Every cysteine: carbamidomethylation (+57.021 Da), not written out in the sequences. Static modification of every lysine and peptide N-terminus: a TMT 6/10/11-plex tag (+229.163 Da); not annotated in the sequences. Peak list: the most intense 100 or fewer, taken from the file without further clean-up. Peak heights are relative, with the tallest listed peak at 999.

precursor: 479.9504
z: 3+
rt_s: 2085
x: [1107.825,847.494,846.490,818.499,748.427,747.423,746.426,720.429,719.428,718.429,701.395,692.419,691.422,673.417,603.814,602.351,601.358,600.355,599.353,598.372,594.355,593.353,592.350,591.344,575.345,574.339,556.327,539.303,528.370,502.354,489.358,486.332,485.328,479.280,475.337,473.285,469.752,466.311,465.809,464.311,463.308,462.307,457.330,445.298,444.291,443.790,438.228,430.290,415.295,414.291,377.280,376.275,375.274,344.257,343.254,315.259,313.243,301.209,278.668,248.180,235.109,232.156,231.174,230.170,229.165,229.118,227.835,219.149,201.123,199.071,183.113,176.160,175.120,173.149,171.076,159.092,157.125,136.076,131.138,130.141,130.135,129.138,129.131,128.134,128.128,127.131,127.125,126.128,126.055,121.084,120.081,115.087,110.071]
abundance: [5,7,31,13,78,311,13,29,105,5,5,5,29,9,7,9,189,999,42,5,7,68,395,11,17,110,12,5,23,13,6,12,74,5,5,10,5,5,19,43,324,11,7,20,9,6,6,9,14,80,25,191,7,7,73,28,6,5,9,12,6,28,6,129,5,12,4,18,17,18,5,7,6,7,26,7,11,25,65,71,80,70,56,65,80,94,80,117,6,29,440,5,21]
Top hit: LAADFVESK, 0.99
Modifications: only the fixed ones; Chemical formula: C60[13C]8H110N12[15N]2O19; Theoretical neutral mass: 1436.8281 Da; Bonds covered: 8 of 8; Protein: Albumin (ALB, P02768); Protein positions: 329-337; Organism: Homo sapiens; Measured neutral mass: 1436.829 Da; Residues the ladder does not order: none
Interpreted peaks:
m/z 120.081: imm. F
m/z 121.084: imm. F iso1
m/z 126.128: tag reporter
m/z 127.125: tag reporter
m/z 127.131: tag reporter
m/z 128.128: tag reporter
m/z 128.134: tag reporter
m/z 129.131: tag reporter
m/z 129.138: tag reporter
m/z 130.135: tag reporter
m/z 130.141: tag reporter
m/z 131.138: tag reporter
m/z 201.123: internal VE-CO
m/z 229.118: internal VE
m/z 230.170: intact tag
m/z 231.174: intact tag iso1
m/z 232.156: y2^2+
m/z 315.259: a1
m/z 343.254: b1
m/z 344.257: b1 iso1
m/z 376.275: y1
m/z 377.280: y1 iso1
m/z 414.291: b2
m/z 415.295: b2 iso1
m/z 445.298: y2-H2O
m/z 457.330: a3
m/z 463.308: y2
m/z 464.311: y2 iso1
m/z 485.328: b3
m/z 486.332: b3 iso1
m/z 574.339: y3-H2O
m/z 575.345: y3-H2O iso1
m/z 592.350: y3
m/z 593.353: y3 iso1
m/z 594.355: y3 iso2
m/z 600.355: b4
m/z 601.358: b4 iso1
m/z 691.422: y4
m/z 692.419: y4 iso1
m/z 719.428: a5
m/z 720.429: a5 iso1
m/z 747.423: b5
m/z 748.427: b5 iso1
m/z 818.499: a6
m/z 846.490: b6
m/z 847.494: b6 iso1

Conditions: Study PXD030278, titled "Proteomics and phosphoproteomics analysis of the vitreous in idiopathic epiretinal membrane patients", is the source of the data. The specimen is from Homo sapiens. Sample conditions: material: vitreous humor. Enzymatic digestion was performed using trypsin. Tandem mass spectra were obtained on Orbitrap Exploris 480 by means of HCD fragmentation.